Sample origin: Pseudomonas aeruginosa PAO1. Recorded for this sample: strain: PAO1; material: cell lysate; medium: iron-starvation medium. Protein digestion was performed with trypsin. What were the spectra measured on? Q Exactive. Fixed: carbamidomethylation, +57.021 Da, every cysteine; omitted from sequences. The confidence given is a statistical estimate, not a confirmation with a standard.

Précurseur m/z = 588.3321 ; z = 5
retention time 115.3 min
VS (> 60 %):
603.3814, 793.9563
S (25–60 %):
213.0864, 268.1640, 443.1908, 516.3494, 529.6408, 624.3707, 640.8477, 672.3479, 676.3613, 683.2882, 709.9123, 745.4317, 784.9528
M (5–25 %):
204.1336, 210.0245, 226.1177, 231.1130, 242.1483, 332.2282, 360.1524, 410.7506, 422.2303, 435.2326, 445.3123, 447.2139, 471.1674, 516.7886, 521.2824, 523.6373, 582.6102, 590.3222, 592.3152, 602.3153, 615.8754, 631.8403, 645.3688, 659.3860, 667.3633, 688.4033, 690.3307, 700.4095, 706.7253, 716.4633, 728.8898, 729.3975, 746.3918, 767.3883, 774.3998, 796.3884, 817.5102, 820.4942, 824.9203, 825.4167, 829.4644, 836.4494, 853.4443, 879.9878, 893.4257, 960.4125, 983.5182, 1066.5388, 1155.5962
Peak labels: y2 at 204.1336, y3 at 332.2282, y4 at 445.3123, y5 at 516.3494, y6 at 603.3814, y7 at 716.4633, y8 at 817.5102, y12^2 at 615.8754, y13^2 at 659.3860, y14^2 at 709.9123, y15^2 at 745.4317, y16^2 at 793.9563, y16^3 at 529.6408, y21^3 at 706.7253, b3 at 268.1640, b6 at 624.3707, b8 at 820.4942, b8^2 at 410.7506, b10^2 at 516.7886, b11^2 at 590.3222, b12^2 at 640.8477, b13^2 at 676.3613, y16-H2O^2 at 784.9528, b12-H2O^2 at 631.8403, b13-H2O^2 at 667.3633, int PD at 213.0864, int PDF at 360.1524
Peptide call: PVAIDKPVPDFTAPATSGKEVTLSALKGK - high
Modifications: none; Monoisotopic mass: 2936.6223 Da; Precursor mass error: +0.6 ppm; Protein's organism: Pseudomonas aeruginosa; Stretches of unproven order: P1-A3, I4-K6, P7-V8, P9-D10, G18-V21, G28-K29